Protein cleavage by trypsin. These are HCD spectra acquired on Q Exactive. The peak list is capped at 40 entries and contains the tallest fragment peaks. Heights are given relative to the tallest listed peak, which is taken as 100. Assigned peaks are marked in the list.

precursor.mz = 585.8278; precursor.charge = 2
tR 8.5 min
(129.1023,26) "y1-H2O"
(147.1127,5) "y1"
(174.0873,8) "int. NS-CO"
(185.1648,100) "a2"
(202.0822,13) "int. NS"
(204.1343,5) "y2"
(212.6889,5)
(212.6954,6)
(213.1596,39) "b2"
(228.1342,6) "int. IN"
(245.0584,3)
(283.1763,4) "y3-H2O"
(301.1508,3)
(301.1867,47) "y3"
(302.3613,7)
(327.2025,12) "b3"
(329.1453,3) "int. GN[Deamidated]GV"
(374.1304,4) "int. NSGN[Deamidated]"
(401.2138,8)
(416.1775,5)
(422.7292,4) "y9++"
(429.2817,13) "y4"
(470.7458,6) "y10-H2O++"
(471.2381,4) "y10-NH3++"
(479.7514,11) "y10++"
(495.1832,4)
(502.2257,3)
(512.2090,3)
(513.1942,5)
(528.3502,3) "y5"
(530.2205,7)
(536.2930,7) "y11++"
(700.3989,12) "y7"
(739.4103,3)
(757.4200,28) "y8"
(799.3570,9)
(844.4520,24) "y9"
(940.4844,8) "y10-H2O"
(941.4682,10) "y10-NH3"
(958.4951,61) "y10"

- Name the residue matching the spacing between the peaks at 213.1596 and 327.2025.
  Gap: 114.0429 | Match: asparagine (N) | Residue mass: 114.0429

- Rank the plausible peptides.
  1. VINSGN[Deamidated]GVKPGK [95%]